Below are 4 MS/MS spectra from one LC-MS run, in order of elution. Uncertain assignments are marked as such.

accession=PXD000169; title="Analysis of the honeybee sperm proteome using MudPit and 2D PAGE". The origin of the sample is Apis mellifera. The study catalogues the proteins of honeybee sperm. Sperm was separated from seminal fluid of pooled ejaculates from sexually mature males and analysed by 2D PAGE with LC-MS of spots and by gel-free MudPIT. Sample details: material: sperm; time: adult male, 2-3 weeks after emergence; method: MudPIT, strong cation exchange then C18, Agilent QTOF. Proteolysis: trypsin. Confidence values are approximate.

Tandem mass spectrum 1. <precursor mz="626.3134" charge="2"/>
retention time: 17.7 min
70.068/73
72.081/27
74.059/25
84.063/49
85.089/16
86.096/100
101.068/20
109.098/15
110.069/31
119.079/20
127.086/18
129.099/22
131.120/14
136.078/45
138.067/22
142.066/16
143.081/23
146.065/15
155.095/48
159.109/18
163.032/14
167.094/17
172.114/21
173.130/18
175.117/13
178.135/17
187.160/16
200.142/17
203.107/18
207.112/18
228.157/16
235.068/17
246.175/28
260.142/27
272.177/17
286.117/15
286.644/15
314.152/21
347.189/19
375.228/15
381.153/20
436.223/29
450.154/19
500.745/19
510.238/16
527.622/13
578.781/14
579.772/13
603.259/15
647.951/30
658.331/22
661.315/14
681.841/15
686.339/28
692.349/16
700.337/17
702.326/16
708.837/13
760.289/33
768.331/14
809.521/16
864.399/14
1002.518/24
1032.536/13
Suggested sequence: unassigned

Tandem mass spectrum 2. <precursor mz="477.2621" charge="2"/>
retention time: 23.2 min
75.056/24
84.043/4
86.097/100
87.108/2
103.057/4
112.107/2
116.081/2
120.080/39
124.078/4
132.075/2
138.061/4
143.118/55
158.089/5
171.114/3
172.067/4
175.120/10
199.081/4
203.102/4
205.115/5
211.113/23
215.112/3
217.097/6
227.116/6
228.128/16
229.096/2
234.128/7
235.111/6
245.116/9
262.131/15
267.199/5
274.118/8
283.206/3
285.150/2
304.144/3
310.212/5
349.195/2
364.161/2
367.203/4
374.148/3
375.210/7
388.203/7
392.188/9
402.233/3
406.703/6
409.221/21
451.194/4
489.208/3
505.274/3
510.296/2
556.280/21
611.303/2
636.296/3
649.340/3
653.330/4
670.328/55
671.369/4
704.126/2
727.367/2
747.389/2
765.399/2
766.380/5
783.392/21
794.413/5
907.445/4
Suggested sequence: none found

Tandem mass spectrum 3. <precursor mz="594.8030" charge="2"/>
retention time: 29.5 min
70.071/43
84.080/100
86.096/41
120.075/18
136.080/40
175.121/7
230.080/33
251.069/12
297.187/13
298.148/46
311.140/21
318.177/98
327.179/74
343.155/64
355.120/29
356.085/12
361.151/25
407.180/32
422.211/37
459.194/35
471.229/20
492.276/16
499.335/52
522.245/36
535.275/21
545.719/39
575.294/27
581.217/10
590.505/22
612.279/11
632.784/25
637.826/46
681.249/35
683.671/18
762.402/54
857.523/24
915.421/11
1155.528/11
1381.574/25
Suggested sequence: unassigned

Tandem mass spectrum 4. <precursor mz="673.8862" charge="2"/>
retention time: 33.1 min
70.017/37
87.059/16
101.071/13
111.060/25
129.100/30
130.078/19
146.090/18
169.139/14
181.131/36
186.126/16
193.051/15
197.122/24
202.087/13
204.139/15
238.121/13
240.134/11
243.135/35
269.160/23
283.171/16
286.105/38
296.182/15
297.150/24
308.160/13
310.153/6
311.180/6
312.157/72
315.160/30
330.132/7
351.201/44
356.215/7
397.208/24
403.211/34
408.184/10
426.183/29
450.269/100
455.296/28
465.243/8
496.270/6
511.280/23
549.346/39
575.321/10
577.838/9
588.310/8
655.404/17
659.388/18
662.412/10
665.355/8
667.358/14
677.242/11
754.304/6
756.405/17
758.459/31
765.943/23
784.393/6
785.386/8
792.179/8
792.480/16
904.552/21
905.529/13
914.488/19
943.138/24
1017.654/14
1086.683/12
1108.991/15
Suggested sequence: no peptide assigned